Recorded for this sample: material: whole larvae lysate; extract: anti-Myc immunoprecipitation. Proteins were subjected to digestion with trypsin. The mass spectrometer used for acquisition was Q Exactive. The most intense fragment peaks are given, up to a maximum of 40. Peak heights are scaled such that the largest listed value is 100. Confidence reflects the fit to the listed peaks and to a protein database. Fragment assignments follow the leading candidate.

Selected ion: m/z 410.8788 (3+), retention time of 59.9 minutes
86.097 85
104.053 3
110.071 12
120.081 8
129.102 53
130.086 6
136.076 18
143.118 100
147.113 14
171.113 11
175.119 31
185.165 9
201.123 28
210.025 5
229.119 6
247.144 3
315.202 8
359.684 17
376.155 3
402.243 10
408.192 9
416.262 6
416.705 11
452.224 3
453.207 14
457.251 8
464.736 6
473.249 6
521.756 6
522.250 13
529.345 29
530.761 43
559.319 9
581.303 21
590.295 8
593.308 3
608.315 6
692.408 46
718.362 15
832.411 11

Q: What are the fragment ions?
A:
y1+ +R	175.12
y3+ +YD	453.21
y4+ +K	581.30
y5+ +H	718.36
y5++	359.68
y6+ +N	832.41
y6++	416.71
y7++ +I	473.25
y8++ +D	530.76
b2+ +GI	171.11
y6-NH3++	408.19
y7-NH3++	464.74
y8-H2O++	521.76
y8-NH3++	522.25
a2+	143.12
int(ID-CO)	201.12
int(ID)	229.12
imm(L/I)	86.10
imm(H)	110.07
imm(Y)	136.08

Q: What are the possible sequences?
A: {"GIDINHKYDR": 0.99}

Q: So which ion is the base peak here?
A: Assignment for m/z 143.118: a2+, i.e. the first 2 residues (GI), charge 1+, minus CO.

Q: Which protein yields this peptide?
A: Large ribosomal subunit protein eL18 (RpL18, Q9VS34), residues 2 to 11.

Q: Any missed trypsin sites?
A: Number missed: 1, directly after K7.

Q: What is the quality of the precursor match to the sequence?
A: Theoretical m/z 410.8790; mass error -0.6 ppm.